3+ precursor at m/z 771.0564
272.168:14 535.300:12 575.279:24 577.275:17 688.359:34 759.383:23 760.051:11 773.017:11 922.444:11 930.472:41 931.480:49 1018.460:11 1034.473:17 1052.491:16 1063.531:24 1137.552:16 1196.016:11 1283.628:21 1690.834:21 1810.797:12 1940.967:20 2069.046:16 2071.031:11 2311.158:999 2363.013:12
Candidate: LQ[Deamidated]GAHLTSILSHEEQMFVNR (0.80); else something else (0.20)
What each peak is:
- y_4, 535.300
- y_8, 1052.491
- y_14, 1690.834
- y_16, 1940.967
- y_18, 2069.046
- b_14^2, 759.383
- y_8-H2O, 1034.473
- precursor, 2311.158

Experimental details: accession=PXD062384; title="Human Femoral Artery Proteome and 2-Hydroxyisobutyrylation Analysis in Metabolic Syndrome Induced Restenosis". The analysed material came from Homo sapiens. Digestion was done with trypsin. Data acquired on timsTOF Pro. Charge deconvolution was applied to those fragments whose charge was readable.